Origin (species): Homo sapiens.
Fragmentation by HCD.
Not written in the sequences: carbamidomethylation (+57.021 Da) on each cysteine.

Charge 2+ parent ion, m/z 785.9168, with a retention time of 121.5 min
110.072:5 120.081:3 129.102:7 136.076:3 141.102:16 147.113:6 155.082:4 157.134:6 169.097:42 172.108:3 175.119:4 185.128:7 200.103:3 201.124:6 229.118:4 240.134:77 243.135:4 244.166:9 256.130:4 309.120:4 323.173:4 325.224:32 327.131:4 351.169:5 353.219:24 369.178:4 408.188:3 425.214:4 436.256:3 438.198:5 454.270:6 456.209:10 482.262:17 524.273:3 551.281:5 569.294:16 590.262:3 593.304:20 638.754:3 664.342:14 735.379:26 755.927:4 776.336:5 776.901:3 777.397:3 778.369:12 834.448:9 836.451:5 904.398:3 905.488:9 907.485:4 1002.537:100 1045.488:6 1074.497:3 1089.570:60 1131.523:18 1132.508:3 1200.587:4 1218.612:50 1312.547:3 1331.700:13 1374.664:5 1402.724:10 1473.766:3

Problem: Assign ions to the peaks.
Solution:
y1 +R 175.119
y3 +YS 425.214
y5 +PA 593.304
y6 +A 664.342
y7 +A 735.379
y8 +V 834.448
y9 +A 905.488
y10 +P 1002.537
y11 +S 1089.570
y12 +E 1218.612
y13 +I 1331.700
y14 +A 1402.724
y15 +A 1473.766
b2 +PA 169.097
b3 +A 240.134
b4 +I 353.219
b5 +E 482.262
b6 +S 569.294
b9 +PAV 836.451
b10 +A 907.485
y3-NH3 408.188
b6-H2O 551.281
a2 141.102
a4 325.224
precursor-NH3++ 777.397
int AI-CO 157.134
int AI 185.128
int IE 243.135
int SPA 256.130
imm(Y) 136.076

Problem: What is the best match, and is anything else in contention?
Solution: PAAIESPAVAAPAYSR
How sure: secure

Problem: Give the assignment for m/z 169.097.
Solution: What appears at m/z 169.097 is b2, namely the first 2 residues (PA), charge 1+.

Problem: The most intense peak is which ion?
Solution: The peak at m/z 1002.537 comes from y10, that is, the last 10 residues (PAVAAPAYSR), charge 1+.